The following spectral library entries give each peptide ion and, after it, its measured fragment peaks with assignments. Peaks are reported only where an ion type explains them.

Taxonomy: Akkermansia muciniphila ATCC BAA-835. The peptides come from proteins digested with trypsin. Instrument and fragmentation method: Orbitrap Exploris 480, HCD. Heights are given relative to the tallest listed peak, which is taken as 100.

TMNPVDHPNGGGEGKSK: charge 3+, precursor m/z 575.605
104.05 6 Imm-M
110.07 18 Imm-H
129.10 41 y1-H2O
130.09 7 y1-NH3
147.11 16 y1
205.10 80 a2
212.10 6 int(NP)
233.10 32 b2
234.14 12 y2
347.14 7 b3
419.26 7 y4
426.20 7 int(NPVD)
449.21 10 int(PVDH)
460.23 10 y14^3
465.74 12 y10^2
534.26 13 y11^2
591.78 10 y12^2
641.32 11 y13^2
680.83 14 y14-H2O^2
689.84 100 y14^2
719.37 8 y8
737.86 11 y15-H2O^2
738.35 22 y15-NH3^2
746.86 75 y15^2
833.41 6 y9
930.47 48 y10
1067.52 10 y11
1182.55 10 y12
Certainty: 99%